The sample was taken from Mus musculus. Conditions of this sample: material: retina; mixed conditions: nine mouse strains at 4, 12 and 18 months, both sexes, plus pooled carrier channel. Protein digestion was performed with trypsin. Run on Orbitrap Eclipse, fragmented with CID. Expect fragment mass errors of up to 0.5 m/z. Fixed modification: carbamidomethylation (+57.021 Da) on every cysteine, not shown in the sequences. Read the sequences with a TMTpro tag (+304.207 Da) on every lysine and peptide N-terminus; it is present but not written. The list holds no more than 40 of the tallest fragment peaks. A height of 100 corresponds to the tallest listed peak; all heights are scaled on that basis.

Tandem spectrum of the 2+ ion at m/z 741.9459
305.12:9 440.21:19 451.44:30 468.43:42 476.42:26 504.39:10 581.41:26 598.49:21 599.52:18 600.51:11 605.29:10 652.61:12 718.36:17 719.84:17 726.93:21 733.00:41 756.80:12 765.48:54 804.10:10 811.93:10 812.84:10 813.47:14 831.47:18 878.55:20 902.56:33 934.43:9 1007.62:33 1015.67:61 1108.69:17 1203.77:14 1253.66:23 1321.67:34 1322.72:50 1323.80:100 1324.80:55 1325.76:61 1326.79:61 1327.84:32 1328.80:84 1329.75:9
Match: YLALLETLSR [99%]
Modifications: only the fixed ones
Calculated monoisotopic mass: 1481.8778 Da
Intensity explained: 40%
Bond coverage: 7 of 9
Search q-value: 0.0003
Organism: Mus musculus
Observed mass: 1481.877 Da
Ions assigned:
m/z 476.42: y4
m/z 605.29: y5 +E
m/z 718.36: y6 +L
m/z 831.47: y7 +L
m/z 902.56: y8 +A
m/z 1015.67: y9 +L
m/z 468.43: b1 +Y
m/z 581.41: b2 +L
m/z 652.61: b3 +A
m/z 765.48: b4 +L
m/z 878.55: b5 +L
m/z 1007.62: b6 +E
m/z 1108.69: b7 +T
m/z 813.47: y7-H2O
m/z 1203.77: b8-H2O
m/z 440.21: a1
m/z 733.00: prec-H2O^2